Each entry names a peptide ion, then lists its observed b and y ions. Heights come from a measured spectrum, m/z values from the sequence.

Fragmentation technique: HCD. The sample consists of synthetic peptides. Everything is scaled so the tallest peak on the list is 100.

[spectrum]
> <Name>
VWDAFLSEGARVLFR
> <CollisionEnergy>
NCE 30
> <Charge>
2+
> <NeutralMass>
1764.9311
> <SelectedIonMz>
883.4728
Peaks
* 175.119 [17] "y1"
* 286.155 [6] "b2"
* 322.187 [2] "y2"
* 401.182 [10] "b3"
* 409.753 [8] "y7++"
* 435.271 [2] "y3"
* 472.219 [6] "b4"
* 517.791 [2] "y9++"
* 534.340 [4] "y4"
* 619.287 [4] "b5"
* 647.867 [4] "y11++"
* 683.385 [100] "y12++"
* 732.372 [6] "b6"
* 740.899 [11] "y13++"
* 818.500 [10] "y7"
* 833.939 [4] "y14++"
* 1034.574 [3] "y9"
* 1591.827 [6] "b14"

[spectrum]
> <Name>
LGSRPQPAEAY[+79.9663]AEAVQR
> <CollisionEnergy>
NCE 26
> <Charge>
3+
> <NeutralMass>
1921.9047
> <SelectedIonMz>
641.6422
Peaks
* 171.113 [5] "b2"
* 175.119 [15] "y1"
* 303.178 [29] "y2"
* 320.182 [16] "b6++"
* 337.185 [2] "y6++"
* 368.709 [29] "b7++"
* 402.246 [30] "y3"
* 404.227 [46] "b8++"
* 414.246 [13] "b4"
* 458.700 [2] "y7++"
* 468.749 [62] "b9++"
* 473.283 [59] "y4"
* 494.218 [65] "y8++"
* 504.267 [46] "b10++"
* 511.299 [3] "b5"
* 558.740 [16] "y9++"
* 602.326 [55] "y5"
* 625.782 [52] "b11++"
* 639.357 [100] "b6"
* 642.785 [72] "y11++"
* 661.300 [26] "b12++"
* 673.363 [78] "y6"
* 725.822 [22] "b13++"
* 755.340 [10] "y13++"
* 761.340 [18] "b14++"
* 807.447 [50] "b8"
* 810.875 [4] "b15++"
* 833.391 [1] "y14++"
* 874.904 [1] "b16++"
* 876.907 [15] "y15++"
* 905.418 [31] "y16++"
* 916.392 [70] "y7"
* 936.490 [60] "b9"
* 987.430 [59] "y8"
* 1007.527 [17] "b10"
* 1116.472 [20] "y9"
* 1187.509 [7] "y10"
* 1250.557 [4] "b11"
* 1284.562 [4] "y11"
* 1321.594 [1] "b12"

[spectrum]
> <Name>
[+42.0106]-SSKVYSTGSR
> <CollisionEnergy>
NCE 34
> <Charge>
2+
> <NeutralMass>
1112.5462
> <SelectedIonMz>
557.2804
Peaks
* 175.119 [5] "y1"
* 319.172 [4] "y3"
* 345.177 [9] "b3"
* 420.220 [8] "y4"
* 444.245 [23] "b4"
* 449.243 [9] "y8++"
* 492.759 [7] "y9++"
* 507.252 [28] "y5"
* 607.309 [2] "b5"
* 670.315 [100] "y6"
* 769.384 [62] "y7"
* 897.479 [4] "y8"
* 984.511 [1] "y9"

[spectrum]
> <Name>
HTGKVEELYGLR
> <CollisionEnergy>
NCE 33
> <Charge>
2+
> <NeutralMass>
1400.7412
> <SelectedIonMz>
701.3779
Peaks
* 175.119 [19] "y1"
* 239.114 [72] "b2"
* 288.203 [5] "y2"
* 296.135 [3] "b3"
* 345.224 [8] "y3"
* 424.230 [8] "b4"
* 508.288 [7] "y4"
* 553.814 [6] "y9++"
* 557.780 [2] "b10++"
* 582.325 [3] "y10++"
* 621.372 [19] "y5"
* 632.848 [25] "y11++"
* 652.341 [4] "b6"
* 750.414 [15] "y6"
* 879.457 [43] "y7"
* 894.468 [4] "b8"
* 978.525 [48] "y8"
* 1106.620 [12] "y9"
* 1163.642 [100] "y10"
* 1264.690 [46] "y11"

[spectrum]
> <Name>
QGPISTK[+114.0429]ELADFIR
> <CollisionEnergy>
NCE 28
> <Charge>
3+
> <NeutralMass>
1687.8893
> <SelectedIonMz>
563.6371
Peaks
* 175.119 [9] "y1"
* 186.087 [7] "b2"
* 283.140 [2] "b3"
* 288.203 [6] "y2"
* 311.171 [2] "y5++"
* 367.713 [5] "y6++"
* 396.224 [7] "b4"
* 432.235 [2] "y7++"
* 435.271 [21] "y3"
* 478.246 [3] "b8++"
* 483.256 [3] "b5"
* 534.788 [1] "b9++"
* 550.298 [54] "y4"
* 553.304 [20] "y8++"
* 584.304 [4] "b6"
* 603.828 [16] "y9++"
* 621.336 [100] "y5"
* 647.344 [30] "y10++"
* 703.886 [3] "y11++"
* 734.420 [42] "y6"
* 752.412 [22] "y12++"
* 780.923 [8] "y13++"
* 863.462 [31] "y7"
* 955.484 [2] "b8"
* 1105.600 [2] "y8"
* 1293.680 [1] "y10"

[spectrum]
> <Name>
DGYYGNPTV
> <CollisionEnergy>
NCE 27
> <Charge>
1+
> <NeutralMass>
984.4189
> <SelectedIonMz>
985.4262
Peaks
* 219.134 [8] "y2"
* 316.187 [100] "y3"
* 336.119 [21] "b3"
* 430.230 [17] "y4"
* 487.251 [7] "y5"
* 499.182 [7] "b4"
* 556.204 [9] "b5"
* 650.314 [13] "y6"
* 670.247 [33] "b6"
* 767.299 [6] "b7"
* 813.378 [3] "y7"
* 868.347 [8] "b8"

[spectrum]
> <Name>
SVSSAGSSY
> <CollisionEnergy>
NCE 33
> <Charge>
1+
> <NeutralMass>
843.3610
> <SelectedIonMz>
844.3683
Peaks
* 182.081 [27] "y1"
* 187.108 [100] "b2"
* 269.113 [77] "y2"
* 274.140 [31] "b3"
* 356.145 [18] "y3"
* 361.172 [15] "b4"
* 413.167 [27] "y4"
* 432.209 [16] "b5"
* 484.204 [34] "y5"
* 489.230 [16] "b6"
* 571.236 [27] "y6"
* 576.262 [21] "b7"
* 658.268 [68] "y7"

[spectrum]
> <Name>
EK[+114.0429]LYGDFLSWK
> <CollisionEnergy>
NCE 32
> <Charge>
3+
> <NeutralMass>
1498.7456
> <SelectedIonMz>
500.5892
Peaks
* 147.113 [30] "y1"
* 243.140 [3] "b3++"
* 267.158 [7] "y4++"
* 333.192 [29] "y2"
* 340.692 [6] "y5++"
* 372.188 [18] "b2"
* 398.205 [3] "y6++"
* 420.224 [100] "y3"
* 426.716 [3] "y7++"
* 485.272 [17] "b3"
* 533.308 [71] "y4"
* 584.288 [7] "b9++"
* 648.335 [5] "b4"
* 680.377 [36] "y5"
* 705.357 [5] "b5"
* 795.404 [12] "y6"
* 820.384 [23] "b6"
* 852.425 [34] "y7"
* 967.452 [12] "b7"
* 1015.488 [5] "y8"
* 1128.572 [3] "y9"

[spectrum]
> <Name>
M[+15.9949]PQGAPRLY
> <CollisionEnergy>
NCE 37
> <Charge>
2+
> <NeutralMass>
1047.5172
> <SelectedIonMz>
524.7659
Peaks
* 182.081 [10] "y1"
* 245.095 [8] "b2"
* 274.663 [6] "y4++"
* 295.165 [3] "y2"
* 373.154 [5] "b3"
* 402.722 [3] "y7++"
* 430.175 [1] "b4"
* 434.229 [5] "b8++"
* 451.248 [19] "y8++"
* 501.213 [2] "b5"
* 548.319 [50] "y4"
* 619.356 [14] "y5"
* 676.378 [100] "y6"
* 804.436 [46] "y7"
* 901.489 [26] "y8"

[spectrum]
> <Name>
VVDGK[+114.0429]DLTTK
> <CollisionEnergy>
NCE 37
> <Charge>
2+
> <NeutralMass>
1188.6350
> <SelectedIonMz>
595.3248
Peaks
* 147.113 [14] "y1"
* 199.144 [27] "b2"
* 248.160 [20] "y2"
* 314.171 [6] "b3"
* 349.208 [26] "y3"
* 410.232 [8] "y6++"
* 438.743 [4] "y7++"
* 462.292 [26] "y4"
* 496.256 [5] "y8++"
* 545.791 [4] "y9++"
* 577.319 [34] "y5"
* 728.357 [2] "b6"
* 819.457 [11] "y6"
* 841.441 [3] "b7"
* 876.479 [45] "y7"
* 991.505 [100] "y8"
* 1090.574 [16] "y9"

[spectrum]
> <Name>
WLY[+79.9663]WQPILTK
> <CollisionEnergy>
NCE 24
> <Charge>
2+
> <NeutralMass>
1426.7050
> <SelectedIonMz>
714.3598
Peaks
* 147.113 [12] "y1"
* 248.160 [12] "y2"
* 300.171 [33] "b2"
* 361.245 [10] "y3"
* 543.200 [16] "b3"
* 571.381 [62] "y5"
* 621.320 [12] "y9++"
* 857.338 [28] "b5"
* 885.519 [24] "y7"
* 1128.549 [100] "y8"
* 1241.633 [11] "y9"

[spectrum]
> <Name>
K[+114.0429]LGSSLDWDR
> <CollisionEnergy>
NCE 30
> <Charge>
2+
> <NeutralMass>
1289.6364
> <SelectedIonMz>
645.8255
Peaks
* 175.119 [8] "y1"
* 290.146 [2] "y2"
* 356.229 [15] "b2"
* 413.251 [5] "b3"
* 476.225 [13] "y3"
* 500.283 [3] "b4"
* 587.315 [1] "b5"
* 591.252 [6] "y4"
* 700.399 [1] "b6"
* 704.336 [3] "y5"
* 791.368 [8] "y6"
* 815.426 [3] "b7"
* 878.400 [11] "y7"
* 935.422 [100] "y8"
* 1048.506 [20] "y9"
* 1116.532 [1] "b9"

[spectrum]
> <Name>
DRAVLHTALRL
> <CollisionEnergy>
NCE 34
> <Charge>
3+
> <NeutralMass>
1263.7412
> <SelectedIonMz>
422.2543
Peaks
* 132.102 [1] "y1"
* 272.135 [6] "b2"
* 288.203 [6] "y2"
* 343.172 [15] "b3"
* 355.719 [10] "y6++"
* 397.219 [6] "b7++"
* 401.287 [11] "y3"
* 432.738 [3] "b8++"
* 442.241 [51] "b4"
* 472.324 [39] "y4"
* 489.280 [1] "b9++"
* 555.325 [100] "b5"
* 573.372 [77] "y5"
* 710.431 [9] "y6"